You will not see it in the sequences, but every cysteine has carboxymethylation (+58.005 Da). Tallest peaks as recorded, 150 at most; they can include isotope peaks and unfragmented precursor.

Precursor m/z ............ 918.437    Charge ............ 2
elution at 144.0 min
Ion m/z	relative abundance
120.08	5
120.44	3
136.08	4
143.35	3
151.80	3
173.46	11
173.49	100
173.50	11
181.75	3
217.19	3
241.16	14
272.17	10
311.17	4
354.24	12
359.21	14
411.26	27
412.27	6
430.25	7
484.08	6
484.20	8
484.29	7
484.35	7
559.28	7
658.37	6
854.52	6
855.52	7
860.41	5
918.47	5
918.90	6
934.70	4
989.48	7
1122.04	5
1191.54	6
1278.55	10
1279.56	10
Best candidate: [Formyl]-VLLGFSSDESDVEASPR 90%
Modified residues: formylation on the N-terminus
Monoisotopic mass: 1834.8585 Da
Share of listed intensity explained: 36%
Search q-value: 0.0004
Source protein: Inner nuclear membrane protein Man1 (LEMD3, Q9Y2U8)
Residues: 135-151
Measured neutral mass: 1834.859 Da
Order not fixed by the main ion series: V1-L2, S6-E9, S10-V12, P16-R17
Fragment annotation: 120.08 = imm(F); 241.16 = b2; 272.17 = y2; 354.24 = b3; 359.21 = y3; 411.26 = b4; 412.27 = b4 isotope; 430.25 = y4; 559.28 = y5; 860.41 = y8; 1278.55 = y12; 1279.56 = y12 isotope

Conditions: Sample: Homo sapiens. The peptides result from digestion with trypsin. Measured on Orbitrap Fusion.